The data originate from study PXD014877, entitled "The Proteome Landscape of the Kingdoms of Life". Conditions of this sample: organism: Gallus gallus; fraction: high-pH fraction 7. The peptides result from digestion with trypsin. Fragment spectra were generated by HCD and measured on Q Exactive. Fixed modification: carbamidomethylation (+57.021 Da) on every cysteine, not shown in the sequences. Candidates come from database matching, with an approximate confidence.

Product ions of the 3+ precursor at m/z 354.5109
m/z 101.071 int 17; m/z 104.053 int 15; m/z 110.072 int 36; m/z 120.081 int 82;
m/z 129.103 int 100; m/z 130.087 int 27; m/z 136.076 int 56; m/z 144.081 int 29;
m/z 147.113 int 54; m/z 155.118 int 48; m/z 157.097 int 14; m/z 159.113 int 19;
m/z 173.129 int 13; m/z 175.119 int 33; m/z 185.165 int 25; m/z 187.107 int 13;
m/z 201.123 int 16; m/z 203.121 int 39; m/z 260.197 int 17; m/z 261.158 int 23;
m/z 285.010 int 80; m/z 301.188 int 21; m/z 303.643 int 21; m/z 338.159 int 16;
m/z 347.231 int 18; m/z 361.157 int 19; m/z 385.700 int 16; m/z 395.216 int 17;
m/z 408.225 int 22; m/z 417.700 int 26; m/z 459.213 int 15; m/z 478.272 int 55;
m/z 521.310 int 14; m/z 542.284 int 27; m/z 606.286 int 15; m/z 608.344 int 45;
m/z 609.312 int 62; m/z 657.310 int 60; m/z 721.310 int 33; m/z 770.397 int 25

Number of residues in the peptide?
Peptide length = 9 residues.

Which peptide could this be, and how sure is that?
AGVIDFHM(ox)R, 0.99

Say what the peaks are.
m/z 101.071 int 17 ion a2; m/z 104.053 int 15 ion M immonium; m/z 110.072 int 36 ion H immonium; m/z 120.081 int 82 ion F immonium;
m/z 129.103 int 100 ion ?; m/z 130.087 int 27 ion ?; m/z 136.076 int 56 ion ?; m/z 144.081 int 29 ion ?;
m/z 147.113 int 54 ion ?; m/z 155.118 int 48 ion ?; m/z 157.097 int 14 ion ?; m/z 159.113 int 19 ion ?;
m/z 173.129 int 13 ion ?; m/z 175.119 int 33 ion y1; m/z 185.165 int 25 ion ?; m/z 187.107 int 13 ion ?;
m/z 201.123 int 16 ion ?; m/z 203.121 int 39 ion ?; m/z 260.197 int 17 ion ?; m/z 261.158 int 23 ion ?;
m/z 285.010 int 80 ion ?; m/z 301.188 int 21 ion ?; m/z 303.643 int 21 ion y4++; m/z 338.159 int 16 ion ?;
m/z 347.231 int 18 ion ?; m/z 361.157 int 19 ion y5++; m/z 385.700 int 16 ion y6-CH4SO++; m/z 395.216 int 17 ion y3-CH4SO;
m/z 408.225 int 22 ion ?; m/z 417.700 int 26 ion y6++; m/z 459.213 int 15 ion y3; m/z 478.272 int 55 ion ?;
m/z 521.310 int 14 ion ?; m/z 542.284 int 27 ion y4-CH4SO; m/z 606.286 int 15 ion y4; m/z 608.344 int 45 ion ?;
m/z 609.312 int 62 ion ?; m/z 657.310 int 60 ion y5-CH4SO; m/z 721.310 int 33 ion y5; m/z 770.397 int 25 ion y6-CH4SO

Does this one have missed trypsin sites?
Missed sites: 0.

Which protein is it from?
Nucleolar protein 8 (NOL8, A0A8V1A7W3, Gallus gallus), residues 124 to 132.

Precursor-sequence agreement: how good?
m/z (calc) = 354.5114; error = -1.4 ppm.